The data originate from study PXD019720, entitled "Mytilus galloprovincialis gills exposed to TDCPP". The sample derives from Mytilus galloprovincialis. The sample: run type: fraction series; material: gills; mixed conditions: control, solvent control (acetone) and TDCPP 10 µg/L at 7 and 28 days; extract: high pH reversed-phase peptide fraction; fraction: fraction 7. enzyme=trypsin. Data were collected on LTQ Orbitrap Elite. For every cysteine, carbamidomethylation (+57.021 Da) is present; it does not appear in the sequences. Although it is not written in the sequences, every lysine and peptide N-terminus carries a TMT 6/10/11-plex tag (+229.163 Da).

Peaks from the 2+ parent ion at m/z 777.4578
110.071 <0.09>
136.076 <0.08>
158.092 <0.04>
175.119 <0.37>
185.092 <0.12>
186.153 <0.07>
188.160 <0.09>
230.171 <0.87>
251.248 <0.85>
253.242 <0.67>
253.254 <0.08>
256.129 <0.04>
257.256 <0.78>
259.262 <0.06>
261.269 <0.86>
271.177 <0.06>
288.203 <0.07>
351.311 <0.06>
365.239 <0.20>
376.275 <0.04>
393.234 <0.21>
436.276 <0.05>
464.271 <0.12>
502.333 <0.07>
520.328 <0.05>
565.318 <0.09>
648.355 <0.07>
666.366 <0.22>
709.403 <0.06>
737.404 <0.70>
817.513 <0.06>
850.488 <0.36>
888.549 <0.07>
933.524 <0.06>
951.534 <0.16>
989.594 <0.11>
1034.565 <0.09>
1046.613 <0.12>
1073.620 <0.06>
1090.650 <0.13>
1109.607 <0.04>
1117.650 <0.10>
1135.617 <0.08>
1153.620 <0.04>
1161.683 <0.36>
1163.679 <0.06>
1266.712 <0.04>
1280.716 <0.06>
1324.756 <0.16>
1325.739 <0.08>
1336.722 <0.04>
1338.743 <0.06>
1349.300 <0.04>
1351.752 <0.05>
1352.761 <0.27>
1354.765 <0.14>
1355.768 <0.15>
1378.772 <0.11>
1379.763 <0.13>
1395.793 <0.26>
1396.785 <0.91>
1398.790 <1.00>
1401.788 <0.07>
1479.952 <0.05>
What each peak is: {"175.119": "y1 +R", "288.203": "y2 +L", "502.333": "y4 +TI", "817.513": "y7 +ITT", "888.549": "y8 +A", "989.594": "y9 +T", "1090.650": "y10 +T", "1161.683": "y11 +A", "393.234": "b1 +Y", "464.271": "b2 +A", "565.318": "b3 +T", "666.366": "b4 +T", "737.404": "b5 +A", "850.488": "b6 +I", "951.534": "b7 +T", "1153.620": "b9 +TT", "1266.712": "b10 +I", "158.092": "y1-NH3", "271.177": "y2-NH3", "1073.620": "y10-NH3", "648.355": "b4-H2O", "933.524": "b7-H2O", "1034.565": "b8-H2O", "1135.617": "b9-H2O", "365.239": "a1", "436.276": "a2", "709.403": "a5", "136.076": "imm. Y", "230.171": "intact tag"}
Possible sequences:
1) YATTAITTTILR (99%)
Chemical formula: C67[13C]4H121N16[15N]O21
Calculated monoisotopic mass: 1552.9027 Da
Precursor mass error: -1.1 ppm
Matched intensity: 39%
Cleavages seen: 11 of 11
Precursor neutral mass: 1552.901 Da
Residues the ladder does not order: none